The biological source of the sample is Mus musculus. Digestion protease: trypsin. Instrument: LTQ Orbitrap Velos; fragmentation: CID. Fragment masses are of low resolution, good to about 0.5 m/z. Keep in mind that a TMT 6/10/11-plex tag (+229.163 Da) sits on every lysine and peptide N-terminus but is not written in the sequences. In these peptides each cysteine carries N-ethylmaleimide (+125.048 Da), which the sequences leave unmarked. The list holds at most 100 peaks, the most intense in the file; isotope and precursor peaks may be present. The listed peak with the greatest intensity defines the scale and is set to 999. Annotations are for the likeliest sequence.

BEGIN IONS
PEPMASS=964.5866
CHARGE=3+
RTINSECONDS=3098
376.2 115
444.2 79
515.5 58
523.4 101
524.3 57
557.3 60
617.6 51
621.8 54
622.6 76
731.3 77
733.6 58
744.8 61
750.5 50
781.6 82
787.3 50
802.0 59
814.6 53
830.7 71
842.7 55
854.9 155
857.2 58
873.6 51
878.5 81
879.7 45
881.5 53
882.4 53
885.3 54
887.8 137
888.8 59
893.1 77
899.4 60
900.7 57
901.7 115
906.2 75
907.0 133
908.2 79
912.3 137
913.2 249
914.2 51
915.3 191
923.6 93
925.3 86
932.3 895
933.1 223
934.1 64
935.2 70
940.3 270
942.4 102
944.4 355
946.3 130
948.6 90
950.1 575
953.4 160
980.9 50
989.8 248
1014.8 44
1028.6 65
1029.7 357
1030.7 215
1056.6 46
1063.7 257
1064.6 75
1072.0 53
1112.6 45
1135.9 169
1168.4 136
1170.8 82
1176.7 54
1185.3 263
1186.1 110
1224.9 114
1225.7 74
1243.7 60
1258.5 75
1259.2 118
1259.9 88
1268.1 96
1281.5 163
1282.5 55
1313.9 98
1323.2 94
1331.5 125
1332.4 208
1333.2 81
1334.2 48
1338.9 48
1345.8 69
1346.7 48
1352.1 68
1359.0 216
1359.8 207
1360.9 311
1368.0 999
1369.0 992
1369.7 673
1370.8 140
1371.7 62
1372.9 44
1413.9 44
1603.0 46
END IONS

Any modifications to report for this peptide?
Yes. Modification(s): methylation on R13.

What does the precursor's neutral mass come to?
Take the m/z, subtract 1.00728, multiply what remains by 3, and you get 2890.738 Da.

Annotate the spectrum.
376.2	y1
523.4	y2
750.5	y4
878.5	y5
1063.7	y7
781.6	y12++
881.5	y14++
932.3	y15++
989.8	y16++
1168.4	y17++
1224.9	y18++
1281.5	y19++
854.9	y19+++
444.2	b2
557.3	b3
1029.7	b5
915.3	b13++
1135.9	b17++
1185.3	b18++
1259.2	b19++
1313.9	b8-NH3
1413.9	b9-H2O
1030.7	b5 13C
1064.6	y7 13C

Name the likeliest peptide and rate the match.
- TLLKDTTVTGLGR(+14.02)GQQQVFK (prob. 85%)

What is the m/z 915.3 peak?
Identity of m/z 915.3: b13++ - the first 13 residues (TLLKDTTVTGLGR), charge 2+.

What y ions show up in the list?
y1, y2, y4, y5, y7, y12, y14, y15, y16, y17, y18 and y19.

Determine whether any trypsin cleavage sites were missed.
Total missed: 1 (after K4).

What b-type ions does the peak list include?
b2, b3, b5, b13, b17, b18 and b19.